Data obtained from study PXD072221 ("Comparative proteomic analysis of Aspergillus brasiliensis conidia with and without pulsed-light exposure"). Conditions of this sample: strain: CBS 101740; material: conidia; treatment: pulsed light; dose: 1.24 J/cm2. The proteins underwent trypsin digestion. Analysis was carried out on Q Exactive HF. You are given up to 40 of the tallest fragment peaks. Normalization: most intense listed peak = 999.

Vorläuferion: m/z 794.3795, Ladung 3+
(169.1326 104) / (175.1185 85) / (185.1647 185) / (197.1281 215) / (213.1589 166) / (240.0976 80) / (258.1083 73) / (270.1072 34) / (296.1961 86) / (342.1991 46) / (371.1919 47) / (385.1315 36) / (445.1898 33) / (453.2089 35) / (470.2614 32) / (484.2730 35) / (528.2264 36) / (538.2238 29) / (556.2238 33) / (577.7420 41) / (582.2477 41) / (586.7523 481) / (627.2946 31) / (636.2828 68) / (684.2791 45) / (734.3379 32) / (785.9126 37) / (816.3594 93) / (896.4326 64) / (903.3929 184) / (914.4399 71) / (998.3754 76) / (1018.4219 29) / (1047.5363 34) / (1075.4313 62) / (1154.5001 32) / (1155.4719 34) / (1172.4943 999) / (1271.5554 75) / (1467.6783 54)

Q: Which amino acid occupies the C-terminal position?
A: Arginine, i.e. R.

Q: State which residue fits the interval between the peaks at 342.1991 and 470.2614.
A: A residue mass of 128.0586, that of glutamine (Q), matches the observed gap of 128.0623.

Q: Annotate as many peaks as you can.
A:
mz,ion
175.12,y1
453.21,y3
582.25,y4
816.36,y6
903.39,y7
1018.42,y8
1075.43,y9
538.22,y9++
1172.49,y10
586.75,y10++
1271.56,y11
636.28,y11++
1467.68,y13
734.34,y13++
213.16,b2
342.20,b3
470.26,b4
914.44,b8
1154.50,y10-H2O
1155.47,y10-NH3
577.74,y10-H2O++
896.43,b8-H2O
185.16,a2
169.13,internal-PV-CO
197.13,internal-PV
240.10,internal-EQ-H2O
258.11,internal-EQ
270.11,internal-PGD
296.20,internal-PVV
371.19,internal-LEQ
445.19,internal-LDDT
484.27,internal-LEQL

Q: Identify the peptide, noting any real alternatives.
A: VLEQLDDTPVVPGDSPHEYDR
How sure: very strong